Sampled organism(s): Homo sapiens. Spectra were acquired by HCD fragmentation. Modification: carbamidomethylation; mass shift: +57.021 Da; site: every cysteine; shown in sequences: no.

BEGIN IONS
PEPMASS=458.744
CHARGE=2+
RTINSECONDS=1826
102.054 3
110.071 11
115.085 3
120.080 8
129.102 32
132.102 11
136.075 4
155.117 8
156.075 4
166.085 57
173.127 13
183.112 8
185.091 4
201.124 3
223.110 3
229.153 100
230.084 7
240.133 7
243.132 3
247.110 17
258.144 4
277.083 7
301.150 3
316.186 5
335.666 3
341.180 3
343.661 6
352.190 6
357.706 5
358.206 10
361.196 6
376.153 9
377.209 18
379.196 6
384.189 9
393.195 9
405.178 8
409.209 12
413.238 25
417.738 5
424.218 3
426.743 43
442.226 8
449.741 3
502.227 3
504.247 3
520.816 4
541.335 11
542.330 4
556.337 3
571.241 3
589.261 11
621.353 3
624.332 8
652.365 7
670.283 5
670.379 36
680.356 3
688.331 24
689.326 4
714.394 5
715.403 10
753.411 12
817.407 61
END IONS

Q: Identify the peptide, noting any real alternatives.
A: VM[Oxidation]EKPSPL
Match probability: 0.99

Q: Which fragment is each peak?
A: 102.054 [imm E] | 132.102 [y(1)] | 183.112 [b(2)-CH4SO] | 185.091 [internal-PS] | 229.153 [y(2)] | 240.133 [internal-EK-H2O] | 247.110 [b(2)] | 258.144 [internal-EK] | 277.083 [internal-M[Oxidation]E] | 301.150 [b(5)²⁺] | 316.186 [y(3)] | 335.666 [b(6)-H2O²⁺] | 376.153 [b(3)] | 377.209 [y(7)-CH4SO²⁺] | 384.189 [b(7)-H2O²⁺] | 393.195 [b(7)²⁺] | 405.178 [internal-M[Oxidation]EK] | 409.209 [y(7)²⁺] | 413.238 [y(4)] | 426.743 [precursor-CH4SO²⁺] | 442.226 [internal-EKPS] | 449.741 [precursor-H2O²⁺] | 504.247 [b(4)] | 541.335 [y(5)] | 624.332 [b(6)-CH4SO] | 652.365 [y(6)-H2O] | 670.379 [y(6)] | 688.331 [b(6)] | 753.411 [y(7)-CH4SO] | 817.407 [y(7)]

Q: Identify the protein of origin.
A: Ras GTPase-activating protein-binding protein 1 (G3BP1, Q13283), residues 2 to 9 (other genes whose proteins hold it: 1).

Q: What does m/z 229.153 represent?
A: The peak at m/z 229.153 is the ion y(2), which here means the last 2 residues (PL), charge 1+.

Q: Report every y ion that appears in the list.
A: y1, y2, y3, y4, y5, y6 and y7.

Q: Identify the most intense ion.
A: m/z 229.153: y(2), the last 2 residues (PL), charge 1+.